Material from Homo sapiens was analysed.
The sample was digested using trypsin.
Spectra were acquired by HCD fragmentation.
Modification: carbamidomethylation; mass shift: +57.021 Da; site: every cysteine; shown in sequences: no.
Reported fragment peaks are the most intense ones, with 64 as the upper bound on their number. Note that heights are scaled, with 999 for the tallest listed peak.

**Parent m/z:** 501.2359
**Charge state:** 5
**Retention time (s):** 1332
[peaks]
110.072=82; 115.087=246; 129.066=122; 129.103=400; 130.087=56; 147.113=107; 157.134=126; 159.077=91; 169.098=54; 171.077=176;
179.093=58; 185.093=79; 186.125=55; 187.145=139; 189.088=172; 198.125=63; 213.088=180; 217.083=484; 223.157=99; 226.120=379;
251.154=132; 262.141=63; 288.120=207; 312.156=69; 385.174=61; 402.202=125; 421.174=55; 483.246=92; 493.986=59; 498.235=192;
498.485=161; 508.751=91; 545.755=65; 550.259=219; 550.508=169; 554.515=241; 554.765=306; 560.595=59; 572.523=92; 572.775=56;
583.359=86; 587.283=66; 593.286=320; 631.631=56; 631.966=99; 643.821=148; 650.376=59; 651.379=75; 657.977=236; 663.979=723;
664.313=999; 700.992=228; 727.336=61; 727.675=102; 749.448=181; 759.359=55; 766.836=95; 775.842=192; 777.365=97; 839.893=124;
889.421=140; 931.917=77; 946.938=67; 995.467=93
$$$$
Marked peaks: y1 +K = 147.113, y2 +D = 262.141, y6 = 777.365, y12^2+ = 775.842, y13^2+ +K = 839.893, y14^2+ +V = 889.421, y14^3+ = 593.286, y15^2+ +D = 946.938, y15^3+ = 631.631, y16^2+ +P = 995.467, y16^3+ = 663.979, b2 +TD = 217.083, b3 +A = 288.120, b4 +P = 385.174, y1-H2O = 129.103, y1-NH3 = 130.087, y6-H2O = 759.359, y8-H2O^2+ = 508.751, y12-H2O^2+ = 766.836, a2 = 189.088, internal PDV = 312.156, y15^3+ 13C = 631.966, y16^3+ 13C = 664.313
Top candidate: TDAPQPDVKEEEEEKEEEKDK
Match confidence: 99%
Runners-up: none
PTMs: none; Molecular formula: C103H164N26O46; Calculated mass: 2501.1293 Da; Error: +5.5 ppm; Intensity explained: 47%; Bond coverage: 11 of 20; Protein match: Calnexin (CANX, P27824); Residues: 517-537; Precursor neutral mass: 2501.143 Da